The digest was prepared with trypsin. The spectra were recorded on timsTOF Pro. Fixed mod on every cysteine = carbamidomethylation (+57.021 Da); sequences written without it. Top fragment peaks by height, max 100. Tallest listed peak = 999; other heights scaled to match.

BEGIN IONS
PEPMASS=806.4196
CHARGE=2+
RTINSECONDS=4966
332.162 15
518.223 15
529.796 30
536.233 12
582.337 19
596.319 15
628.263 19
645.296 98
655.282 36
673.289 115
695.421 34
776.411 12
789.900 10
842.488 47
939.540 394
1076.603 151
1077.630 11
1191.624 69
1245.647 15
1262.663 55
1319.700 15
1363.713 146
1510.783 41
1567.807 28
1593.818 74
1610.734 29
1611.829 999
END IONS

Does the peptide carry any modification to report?
No, none to report.

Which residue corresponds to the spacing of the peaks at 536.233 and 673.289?
A difference of 137.056 is observed; it matches histidine (H), residue mass 137.059.

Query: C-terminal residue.
The residue is arginine (R).

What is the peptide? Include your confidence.
* TFTADHPFLFFIR, firm

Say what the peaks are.
b3-H2O+ = 332.162, b5-H2O+ = 518.223, b5+ = 536.233, y4+ = 582.337, y9++ = 596.319, a6+ = 645.296, b6-H2O+ = 655.282, b6+ = 673.289, y5+ = 695.421, y6+ = 842.488, y7+ = 939.540, y8+ = 1076.603, y9+ = 1191.624, y10-NH3+ = 1245.647, y10+ = 1262.663, y11+ = 1363.713, y12+ = 1510.783, precursor+ = 1611.829

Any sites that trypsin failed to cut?
None.

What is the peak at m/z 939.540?
m/z 939.540 is y7+: the last 7 residues (PFLFFIR), charge 1+.